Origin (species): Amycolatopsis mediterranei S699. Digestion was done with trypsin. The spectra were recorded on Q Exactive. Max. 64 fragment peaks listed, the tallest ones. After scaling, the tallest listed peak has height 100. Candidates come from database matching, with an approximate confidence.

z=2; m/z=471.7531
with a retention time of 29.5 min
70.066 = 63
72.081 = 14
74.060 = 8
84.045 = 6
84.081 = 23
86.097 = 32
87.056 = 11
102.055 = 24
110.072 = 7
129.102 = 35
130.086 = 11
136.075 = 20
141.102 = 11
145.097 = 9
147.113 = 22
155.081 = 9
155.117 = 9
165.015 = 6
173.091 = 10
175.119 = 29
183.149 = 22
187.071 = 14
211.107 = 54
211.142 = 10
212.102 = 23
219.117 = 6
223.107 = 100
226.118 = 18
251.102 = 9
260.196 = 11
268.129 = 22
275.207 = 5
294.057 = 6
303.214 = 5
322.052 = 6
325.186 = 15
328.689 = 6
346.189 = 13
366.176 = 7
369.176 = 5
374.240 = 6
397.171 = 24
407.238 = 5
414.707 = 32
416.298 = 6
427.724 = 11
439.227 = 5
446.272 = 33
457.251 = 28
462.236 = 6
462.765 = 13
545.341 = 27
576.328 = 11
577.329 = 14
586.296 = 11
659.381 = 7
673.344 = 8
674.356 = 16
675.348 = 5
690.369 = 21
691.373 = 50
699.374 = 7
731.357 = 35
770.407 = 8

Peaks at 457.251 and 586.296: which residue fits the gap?
The step is 129.045; glutamate (E) has residue mass 129.043 and matches it.

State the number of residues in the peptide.
Residues: 9.

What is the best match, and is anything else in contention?
* ATALEPANR, probability 99%

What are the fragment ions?
mz,ion
70.066,imm P
74.060,imm T
84.045,imm E-H2O
86.097,imm L/I
87.056,imm N
102.055,imm E
145.097,a2
155.081,b2-H2O
173.091,b2
175.119,y1
226.118,b3-H2O
427.724,y8-NH3 2+
457.251,y4
586.296,y5
699.374,y6
770.407,y7

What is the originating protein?
Ferredoxin--NAD+ reductase (RAM_38860, A0A9R0UCP0), residues 80 to 88.